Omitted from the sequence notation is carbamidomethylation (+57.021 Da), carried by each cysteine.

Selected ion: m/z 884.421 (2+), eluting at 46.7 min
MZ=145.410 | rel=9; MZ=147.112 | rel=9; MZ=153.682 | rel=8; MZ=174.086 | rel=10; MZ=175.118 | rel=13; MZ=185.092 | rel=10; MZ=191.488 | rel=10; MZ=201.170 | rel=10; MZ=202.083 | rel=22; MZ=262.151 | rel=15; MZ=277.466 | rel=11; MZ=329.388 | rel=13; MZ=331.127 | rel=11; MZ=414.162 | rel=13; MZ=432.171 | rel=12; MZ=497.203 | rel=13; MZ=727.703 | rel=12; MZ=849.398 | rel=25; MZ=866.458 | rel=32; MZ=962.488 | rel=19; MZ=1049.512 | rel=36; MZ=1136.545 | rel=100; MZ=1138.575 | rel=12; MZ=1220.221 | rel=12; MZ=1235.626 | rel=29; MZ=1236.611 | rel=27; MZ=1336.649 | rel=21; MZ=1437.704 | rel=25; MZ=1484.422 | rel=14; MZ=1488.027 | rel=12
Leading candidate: NSETTVSSLTEEVESR, 99%
Mods: none
Formula: C70H118N20O33
Calculated mass: 1766.8170 Da
Share of listed intensity explained: 62%
Cleavages seen: 10 of 15
Order not fixed by the main ion series: N1-S2, T10-E14
Fragment ions:
174.086	a2
175.118	y1
202.083	b2
262.151	y2
331.127	b3
414.162	b4-H2O
432.171	b4
849.398	y7
962.488	y8
1049.512	y9
1136.545	y10
1235.626	y11
1336.649	y12
1437.704	y13

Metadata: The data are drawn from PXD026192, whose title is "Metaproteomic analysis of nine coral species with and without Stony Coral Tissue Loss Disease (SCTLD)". Experimental condition: organism: Diploria labyrinthiformis; material: coral nubbin (tissue with skeleton). The sample was digested using trypsin. Spectra from Orbitrap Fusion Lumos.